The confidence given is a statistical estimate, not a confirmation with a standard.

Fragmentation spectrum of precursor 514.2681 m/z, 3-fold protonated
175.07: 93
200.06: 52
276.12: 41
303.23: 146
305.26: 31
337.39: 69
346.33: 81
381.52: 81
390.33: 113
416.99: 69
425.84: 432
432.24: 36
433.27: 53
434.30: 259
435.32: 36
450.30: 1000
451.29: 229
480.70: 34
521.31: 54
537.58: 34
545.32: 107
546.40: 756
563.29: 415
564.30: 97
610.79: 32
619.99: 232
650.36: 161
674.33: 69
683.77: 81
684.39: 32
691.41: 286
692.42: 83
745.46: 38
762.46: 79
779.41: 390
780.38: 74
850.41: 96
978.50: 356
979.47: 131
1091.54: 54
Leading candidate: [+304.2054]-ESEEAQIFQR (0.99)
Molecular formula: C59[13C]7H105N18[15N]O23; Calculated mass: 1539.7836 Da; Bonds covered: 9 of 9; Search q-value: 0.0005; Source protein: Caspase recruitment domain family, member 6 (Card6, D3ZVT3); Protein positions: 577-586; Precursor neutral mass: 1539.782 Da; Residues the ladder does not order: none
Peak identities:
* 450.30 = y3
* 546.40 = b7++
* 425.84 = b5++
* 563.29 = y4
* 779.41 = b4
* 978.50 = b6
* 691.41 = y5
* 434.30 = b1
* 619.99 = b8++
* 451.29 = y3 13C
* 650.36 = b3
* 303.23 = y2
* 979.47 = b6 13C
* 390.33 = b4++
* 545.32 = y4-H2O or y9-H2O++
* 564.30 = y4 13C
* 850.41 = b5
* 175.07 = y1
* 692.42 = y5 13C
* 346.33 = y5++
* 683.77 = b9++
* 762.46 = y6
* 780.38 = b4 13C
* 337.39 = y5-H2O++
* 1091.54 = b7
* 521.31 = b2
* 433.27 = y3-NH3
* 745.46 = y6-NH3
* 435.32 = b1 13C
* 432.24 = y3-H2O
* 480.70 = b6-H2O++
* 610.79 = b8-H2O++

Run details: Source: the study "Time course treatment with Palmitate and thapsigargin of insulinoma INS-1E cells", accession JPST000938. Taxon: Rattus rattus. Conditions of this sample: material: INS-1E insulinoma cells; strain: INS-1E. For digestion, trypsin was used. Instrument = LTQ Orbitrap Velos; fragmentation = CID. The fragment scans are low resolution (about ±0.5 m/z).